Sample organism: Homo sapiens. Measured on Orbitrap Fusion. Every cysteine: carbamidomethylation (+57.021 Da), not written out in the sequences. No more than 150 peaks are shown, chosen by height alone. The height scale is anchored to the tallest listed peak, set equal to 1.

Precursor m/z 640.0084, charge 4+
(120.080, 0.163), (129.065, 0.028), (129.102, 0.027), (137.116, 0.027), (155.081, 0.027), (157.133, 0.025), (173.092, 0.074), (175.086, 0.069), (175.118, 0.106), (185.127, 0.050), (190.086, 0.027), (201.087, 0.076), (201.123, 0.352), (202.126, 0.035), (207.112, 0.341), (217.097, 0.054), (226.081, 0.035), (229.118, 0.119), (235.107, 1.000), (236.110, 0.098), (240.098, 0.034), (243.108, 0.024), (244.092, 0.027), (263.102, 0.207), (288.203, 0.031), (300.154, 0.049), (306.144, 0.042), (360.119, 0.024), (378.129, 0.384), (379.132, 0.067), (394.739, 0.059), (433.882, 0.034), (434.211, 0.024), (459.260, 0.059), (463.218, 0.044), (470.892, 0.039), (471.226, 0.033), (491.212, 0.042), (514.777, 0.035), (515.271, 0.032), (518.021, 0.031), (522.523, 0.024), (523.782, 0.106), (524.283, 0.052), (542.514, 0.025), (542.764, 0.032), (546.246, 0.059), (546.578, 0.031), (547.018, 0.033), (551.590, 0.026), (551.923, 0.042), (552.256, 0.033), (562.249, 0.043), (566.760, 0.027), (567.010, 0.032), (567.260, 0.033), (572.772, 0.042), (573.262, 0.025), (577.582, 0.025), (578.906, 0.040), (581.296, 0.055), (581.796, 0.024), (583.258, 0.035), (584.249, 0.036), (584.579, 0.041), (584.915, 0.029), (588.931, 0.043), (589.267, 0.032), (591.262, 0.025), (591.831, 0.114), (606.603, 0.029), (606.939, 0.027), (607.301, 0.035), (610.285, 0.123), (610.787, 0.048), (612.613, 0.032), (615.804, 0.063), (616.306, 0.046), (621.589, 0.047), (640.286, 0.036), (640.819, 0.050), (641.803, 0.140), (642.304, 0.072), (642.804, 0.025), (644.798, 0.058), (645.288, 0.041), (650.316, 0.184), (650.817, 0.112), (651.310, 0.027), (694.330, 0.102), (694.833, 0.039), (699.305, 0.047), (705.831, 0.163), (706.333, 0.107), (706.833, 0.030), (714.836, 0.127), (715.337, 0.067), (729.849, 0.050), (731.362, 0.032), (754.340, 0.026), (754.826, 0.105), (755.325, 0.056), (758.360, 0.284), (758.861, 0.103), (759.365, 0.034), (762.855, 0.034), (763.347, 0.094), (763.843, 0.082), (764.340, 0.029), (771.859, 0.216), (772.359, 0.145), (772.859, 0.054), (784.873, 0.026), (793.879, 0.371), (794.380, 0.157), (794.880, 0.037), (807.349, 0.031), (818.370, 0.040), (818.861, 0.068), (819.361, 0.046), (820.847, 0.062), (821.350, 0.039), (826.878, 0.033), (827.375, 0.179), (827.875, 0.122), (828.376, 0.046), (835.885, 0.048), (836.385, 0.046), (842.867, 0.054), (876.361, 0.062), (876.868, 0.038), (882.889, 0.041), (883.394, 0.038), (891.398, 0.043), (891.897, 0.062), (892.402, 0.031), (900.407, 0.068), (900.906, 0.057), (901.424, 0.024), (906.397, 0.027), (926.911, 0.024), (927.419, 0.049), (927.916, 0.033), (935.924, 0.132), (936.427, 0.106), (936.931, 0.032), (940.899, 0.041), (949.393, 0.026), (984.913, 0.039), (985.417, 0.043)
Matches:
  DFDIAEQNES[Phospho]S[Phospho]DEESLRKER (99%)
Modifications: phosphorylation on S10 and phosphorylation on S11
Calculated monoisotopic mass: 2556.0055 Da
Precursor mass error: -0.4 ppm
Bond coverage: 9 of 19
From protein: DnaJ homolog subfamily C member 1 (DNAJC1, Q96KC8)
Position in protein: 470-489
Taxon: Homo sapiens
Precursor neutral mass: 2556.004 Da
Stretches of unproven order: D1-F2, E6-S11, S15-E19
Peaks accounted for: Imm-F = 120.080, y1 = 175.118, a2 = 235.107, a2+i = 236.110, b2 = 263.102, internal-DIA = 300.154, b3-H2O = 360.119, b3 = 378.129, b3+i = 379.132, y6(2+) = 394.739, y7(2+) = 459.260, a4 = 463.218, b4 = 491.212, y8-H2O(2+) = 514.777, y8-NH3(2+) = 515.271, y8(2+) = 523.782, y8(2+)+i = 524.283, b5 = 562.249, y9(2+) = 581.296, y9(2+)+i = 581.796, y10-H3PO4(2+) = 615.804, y10-H3PO4(2+)+i = 616.306, y11-H3PO4(2+) = 699.305, y13-H3PO4(2+) = 820.847, y13-H3PO4(2+)+i = 821.350, y15-H3PO4(2+) = 949.393, y16-H3PO4(2+) = 984.913, y16-H3PO4(2+)+i = 985.417